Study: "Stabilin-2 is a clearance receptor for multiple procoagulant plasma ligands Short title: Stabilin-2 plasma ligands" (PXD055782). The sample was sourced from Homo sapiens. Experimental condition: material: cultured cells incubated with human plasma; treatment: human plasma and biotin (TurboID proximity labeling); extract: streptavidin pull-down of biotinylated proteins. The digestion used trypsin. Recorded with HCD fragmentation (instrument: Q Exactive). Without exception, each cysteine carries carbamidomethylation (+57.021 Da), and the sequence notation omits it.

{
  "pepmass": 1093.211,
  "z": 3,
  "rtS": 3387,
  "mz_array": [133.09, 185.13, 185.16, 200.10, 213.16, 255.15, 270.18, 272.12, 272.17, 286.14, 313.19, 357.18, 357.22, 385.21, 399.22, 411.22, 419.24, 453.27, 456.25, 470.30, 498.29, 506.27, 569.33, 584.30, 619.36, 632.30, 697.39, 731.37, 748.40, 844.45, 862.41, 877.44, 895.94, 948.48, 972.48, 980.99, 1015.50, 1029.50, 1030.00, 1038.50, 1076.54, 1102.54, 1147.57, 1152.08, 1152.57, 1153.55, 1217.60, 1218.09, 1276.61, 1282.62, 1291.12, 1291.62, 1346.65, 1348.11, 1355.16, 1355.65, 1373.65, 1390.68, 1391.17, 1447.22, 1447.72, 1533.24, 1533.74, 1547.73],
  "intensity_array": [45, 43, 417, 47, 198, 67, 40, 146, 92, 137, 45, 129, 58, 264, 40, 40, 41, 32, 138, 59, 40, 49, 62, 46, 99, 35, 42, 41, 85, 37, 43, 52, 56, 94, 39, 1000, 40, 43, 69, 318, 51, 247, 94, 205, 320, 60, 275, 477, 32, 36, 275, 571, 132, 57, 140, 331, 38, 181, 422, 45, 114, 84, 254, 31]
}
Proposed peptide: IVGDLAQFMVQN(+0.98)GLSRAEAEAQAEELSFPR
Probability: 0.99
Mods: deamidation on N12
Molecular formula: C142H225N39O48S
Calculated monoisotopic mass: 3276.6085 Da
Matched intensity: 93%
Bond coverage: 23 of 29
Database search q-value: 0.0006
Protein: Pyruvate carboxylase, mitochondrial (PC, P11498)
Residues whose order the peaks leave open: I1-V2, G13-L14, S15-R16, A17-A19, P29-R30
Peaks accounted for: 185.13 int(LA), 185.16 a2+, 200.10 int(AQ), 213.16 b2+, 255.15 y2-NH3+, 270.18 b3+, 272.12 int(VGD), 272.17 y2+, 286.14 int(GDL), 313.19 int(LAQ), 357.18 int(GDLA), 357.22 a4+, 385.21 b4+, 419.24 y3+, 470.30 a5+, 498.29 b5+, 506.27 y4+, 569.33 b6+, 619.36 y5+, 697.39 b7+, 731.37 y6-NH3+, 748.40 y6+, 844.45 b8+, 877.44 y7+, 895.94 y16++, 948.48 y8+, 972.48 y18-NH3++, 980.99 y18++, 1029.50 y19-H2O++, 1030.00 y19-NH3++, 1038.50 y19++, 1076.54 y9+, 1102.54 y20++, 1147.57 y10+, 1152.08 y21++, 1152.57 y21++ M+1, 1217.60 y22++, 1218.09 y22++ M+1, 1276.61 y11+, 1282.62 y23-NH3++, 1291.12 y23++, 1291.62 y23++ M+1, 1346.65 y24-NH3++, 1355.16 y24++, 1355.65 y24++ M+1, 1390.68 y25++, 1391.17 y25++ M+1, 1447.22 y26++, 1447.72 y26++ M+1, 1533.24 y28++, 1533.74 y28++ M+1, 1547.73 y14+